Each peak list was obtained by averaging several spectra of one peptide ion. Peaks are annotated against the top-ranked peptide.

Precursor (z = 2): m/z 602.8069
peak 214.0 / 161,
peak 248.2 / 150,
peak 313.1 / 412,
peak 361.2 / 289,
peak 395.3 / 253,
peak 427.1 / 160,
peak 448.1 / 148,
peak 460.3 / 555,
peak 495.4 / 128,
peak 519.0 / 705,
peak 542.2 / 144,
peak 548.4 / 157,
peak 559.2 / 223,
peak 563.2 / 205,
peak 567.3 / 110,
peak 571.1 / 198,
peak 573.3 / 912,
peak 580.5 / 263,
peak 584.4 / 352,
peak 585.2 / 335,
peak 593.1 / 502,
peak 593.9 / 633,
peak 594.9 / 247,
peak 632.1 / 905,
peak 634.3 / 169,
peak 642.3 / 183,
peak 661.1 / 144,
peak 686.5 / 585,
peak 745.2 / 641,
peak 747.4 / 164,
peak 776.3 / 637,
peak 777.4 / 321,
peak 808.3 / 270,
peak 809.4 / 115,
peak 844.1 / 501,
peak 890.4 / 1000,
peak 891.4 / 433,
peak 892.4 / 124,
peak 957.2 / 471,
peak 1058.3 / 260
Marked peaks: 248.2 -> y_2, 361.2 -> y_3, 460.3 -> y_4, 573.3 -> y_5, 686.5 -> y_6, 448.1 -> b_4, 519.0 -> b_5, 632.1 -> b_6, 745.2 -> b_7, 844.1 -> b_8, 957.2 -> b_9, 1058.3 -> b_10, 593.9 -> precursor-H2O++
Likeliest peptide: C[Pyro-carbamidomethyl]C[Carbamidomethyl]SGAIIVLTK
Confidence: confident
Modifications: cyclised carbamidomethylation on C1 and carbamidomethylation on C2
Theoretical neutral mass: 1203.5992 Da
Share of listed intensity explained: 48%

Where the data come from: The sample comes from Rattus norvegicus. The method of fragmentation was CID. Fragment masses are of low resolution, good to about 0.5 m/z.